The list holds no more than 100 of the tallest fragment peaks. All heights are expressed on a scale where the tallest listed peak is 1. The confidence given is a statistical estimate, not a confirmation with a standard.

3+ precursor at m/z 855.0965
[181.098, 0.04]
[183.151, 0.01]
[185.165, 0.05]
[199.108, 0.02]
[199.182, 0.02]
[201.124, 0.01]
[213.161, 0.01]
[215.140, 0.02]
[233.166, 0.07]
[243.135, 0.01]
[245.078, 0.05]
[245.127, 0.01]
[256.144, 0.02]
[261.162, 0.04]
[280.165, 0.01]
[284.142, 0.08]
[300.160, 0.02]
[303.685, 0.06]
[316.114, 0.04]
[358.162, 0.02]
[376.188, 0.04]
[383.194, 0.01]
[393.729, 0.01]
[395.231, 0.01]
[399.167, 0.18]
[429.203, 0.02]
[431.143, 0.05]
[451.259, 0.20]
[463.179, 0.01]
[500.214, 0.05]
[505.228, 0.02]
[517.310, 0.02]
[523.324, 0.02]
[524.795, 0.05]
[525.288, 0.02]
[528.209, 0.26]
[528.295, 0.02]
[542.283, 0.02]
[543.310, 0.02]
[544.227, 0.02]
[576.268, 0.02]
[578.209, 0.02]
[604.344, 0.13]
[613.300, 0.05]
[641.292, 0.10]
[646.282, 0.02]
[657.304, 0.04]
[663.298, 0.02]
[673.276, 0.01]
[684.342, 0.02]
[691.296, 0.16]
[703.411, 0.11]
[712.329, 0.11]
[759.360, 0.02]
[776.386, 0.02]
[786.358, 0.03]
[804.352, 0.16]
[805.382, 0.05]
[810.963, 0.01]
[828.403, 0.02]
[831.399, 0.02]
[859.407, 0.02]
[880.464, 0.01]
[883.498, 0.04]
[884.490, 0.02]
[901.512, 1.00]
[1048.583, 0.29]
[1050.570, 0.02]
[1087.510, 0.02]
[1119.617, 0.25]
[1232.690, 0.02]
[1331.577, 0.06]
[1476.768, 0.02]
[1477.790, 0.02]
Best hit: LFDEADIPWDEIAFPTVSQTLR (0.99)
Modified residues: none | Chemical formula: C118H175N27O37 | Monoisotopic mass: 2562.2642 Da | Mass error: +1.3 ppm | Bonds covered: 14 of 21 | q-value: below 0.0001 | Order taken from the database: L1-F2, P8-W9, D10-E11, P15-T16, Q19-R22
Assignments:
517.310: y4
604.344: y5
703.411: y6
901.512: y8
451.259: y8++
1048.583: y9
524.795: y9++
1119.617: y10
1476.768: y13
880.464: y15++
261.162: b2
376.188: b3
505.228: b4
576.268: b5
691.296: b6
1087.510: b9
1331.577: b11
393.729: y7-H2O++
883.498: y8-H2O
884.490: y8-NH3
233.166: a2
663.298: a6
181.098: internal PT-H2O
199.108: internal PT
201.124: internal TV
215.140: internal TL
243.135: internal EI
245.078: internal DE
245.127: internal FP
256.144: internal PW-CO
284.142: internal PW
316.114: internal DEA
358.162: internal DEI
399.167: internal PWD
429.203: internal EADI
431.143: internal DEAD
528.209: internal PWDE
641.292: internal PWDEI
712.329: internal PWDEIA

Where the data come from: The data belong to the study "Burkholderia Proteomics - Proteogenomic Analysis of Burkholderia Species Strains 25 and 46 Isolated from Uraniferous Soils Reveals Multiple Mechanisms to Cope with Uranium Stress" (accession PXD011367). Sample species: Burkholderia sp. H5.7(2011). Conditions of this sample: strain: SRS-46; genome: SAMN08567954; material: cells; treatment: untreated (no uranium); dose: 0 µM uranium; time: 1 day; medium: 4 M medium with 0.04% yeast extract. The digest was prepared with trypsin. Spectrometer: Q Exactive.